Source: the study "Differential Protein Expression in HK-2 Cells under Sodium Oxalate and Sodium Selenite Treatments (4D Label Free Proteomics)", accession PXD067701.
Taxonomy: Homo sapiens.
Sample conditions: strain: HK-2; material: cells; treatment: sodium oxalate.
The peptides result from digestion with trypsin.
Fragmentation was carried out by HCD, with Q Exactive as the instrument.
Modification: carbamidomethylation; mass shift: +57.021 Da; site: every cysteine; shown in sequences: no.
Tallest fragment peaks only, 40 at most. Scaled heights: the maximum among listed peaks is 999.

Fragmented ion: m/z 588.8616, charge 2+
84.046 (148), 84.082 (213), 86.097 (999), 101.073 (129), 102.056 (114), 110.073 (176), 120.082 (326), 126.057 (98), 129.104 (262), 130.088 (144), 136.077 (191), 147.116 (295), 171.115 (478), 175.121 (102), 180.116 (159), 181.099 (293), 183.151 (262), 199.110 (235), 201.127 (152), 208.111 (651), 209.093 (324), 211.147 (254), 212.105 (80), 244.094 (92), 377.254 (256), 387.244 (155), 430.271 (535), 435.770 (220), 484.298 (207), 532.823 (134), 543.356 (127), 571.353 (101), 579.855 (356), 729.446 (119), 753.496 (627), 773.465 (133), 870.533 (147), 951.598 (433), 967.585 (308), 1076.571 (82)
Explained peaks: 86.097 is imm. L/I | 208.111 is b2-18 | 753.496 is y7 | 430.271 is y4 | 171.115 is int(PT-28) | 951.598 is y9 | 579.855 is precursor-18(2+) | 209.093 is b2-17 | 147.116 is y1 | 181.099 is int(PT-18) | 183.151 is int(PL-28) | 129.104 is y1-18 | 377.254 is y7(2+) | 211.147 is int(PL) | 199.110 is int(PT) | 84.082 is imm. K-17 | 84.046 is imm. Q-17 | 130.088 is y1-17 | 101.073 is a1 | 543.356 is y5
Rank 1: QPPTPLLPSVK, probability 90%
Modified residues: none | Monoisotopic mass: 1175.6914 Da | Error: +14.6 ppm | Intensity explained: 69% | Bonds covered: 5 of 10 | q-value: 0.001 | From protein: Bromodomain-containing protein 4 (BRD4, O60885) | Species: Homo sapiens